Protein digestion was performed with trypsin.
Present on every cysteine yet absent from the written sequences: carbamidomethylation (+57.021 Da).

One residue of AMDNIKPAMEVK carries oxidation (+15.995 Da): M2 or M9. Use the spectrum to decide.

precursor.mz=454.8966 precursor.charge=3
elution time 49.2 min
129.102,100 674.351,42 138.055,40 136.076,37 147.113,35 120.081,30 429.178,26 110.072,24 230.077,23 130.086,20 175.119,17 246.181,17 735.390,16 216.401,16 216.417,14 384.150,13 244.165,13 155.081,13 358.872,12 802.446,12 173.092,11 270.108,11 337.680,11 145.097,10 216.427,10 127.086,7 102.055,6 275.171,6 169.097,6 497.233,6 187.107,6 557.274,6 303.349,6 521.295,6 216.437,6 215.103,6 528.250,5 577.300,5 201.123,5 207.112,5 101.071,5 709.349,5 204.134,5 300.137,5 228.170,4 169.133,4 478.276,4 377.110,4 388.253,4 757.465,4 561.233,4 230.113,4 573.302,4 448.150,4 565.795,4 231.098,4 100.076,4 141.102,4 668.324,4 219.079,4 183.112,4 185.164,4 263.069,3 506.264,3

There is a fit between y6++ at 337.680, y6 at 674.351 and y7 at 802.446 and M2, and none between y6++ at 337.680, y6 at 674.351 and y7 at 802.446 and M9. The modification is assigned to M2: AM[Oxidation]DNIKPAMEVK.

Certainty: confident
Annotated peaks: 129.102: y1-H2O | 674.351: y6 | 147.113: y1 | 429.178: int PAME | 130.086: y1-NH3 | 246.181: y2 | 384.150: b4-CH4SO | 155.081: b2-CH4SO | 802.446: y7 | 270.108: b3-CH4SO | 337.680: y6++ | 102.055: Imm-E | 497.233: b5-CH4SO | 528.250: int PAMEV | 577.300: y5 | 300.137: int PAM | 228.170: y2-H2O | 377.110: int M[Oxidation]DN | 561.233: b5 | 448.150: b4 | 219.079: b2 | 506.264: y4